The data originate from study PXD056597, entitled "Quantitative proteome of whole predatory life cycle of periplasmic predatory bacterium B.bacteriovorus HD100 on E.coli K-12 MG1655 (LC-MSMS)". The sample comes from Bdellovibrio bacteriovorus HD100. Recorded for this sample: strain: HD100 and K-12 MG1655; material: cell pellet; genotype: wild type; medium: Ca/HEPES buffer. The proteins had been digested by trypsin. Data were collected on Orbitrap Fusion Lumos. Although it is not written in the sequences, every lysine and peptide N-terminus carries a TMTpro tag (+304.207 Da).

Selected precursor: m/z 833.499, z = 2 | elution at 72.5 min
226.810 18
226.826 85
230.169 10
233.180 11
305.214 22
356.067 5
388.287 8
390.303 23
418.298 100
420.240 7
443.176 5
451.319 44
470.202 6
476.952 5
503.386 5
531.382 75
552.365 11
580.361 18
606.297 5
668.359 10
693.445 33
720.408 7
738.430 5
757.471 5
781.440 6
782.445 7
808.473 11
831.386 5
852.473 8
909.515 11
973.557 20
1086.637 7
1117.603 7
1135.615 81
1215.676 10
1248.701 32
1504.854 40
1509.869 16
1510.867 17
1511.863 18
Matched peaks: 451.32 = y(1), 580.36 = y(2), 693.45 = y(3), 808.47 = y(4), 909.52 = y(5), 1135.62 = y(7), 1248.70 = y(8), 418.30 = b(1), 531.38 = b(2), 757.47 = b(4), 973.56 = b(6), 1086.64 = b(7), 1215.68 = b(8), 1117.60 = y(7)-H2O, 390.30 = a(1), 503.39 = a(2), 443.18 = internal-PETD, 305.21 = whole tag
Call: ILPETDLEK (very strong)
Calculated monoisotopic mass: 1664.9846 Da
Intensity explained: 62%
Bond coverage: 7 of 8
Neutral mass: 1664.983 Da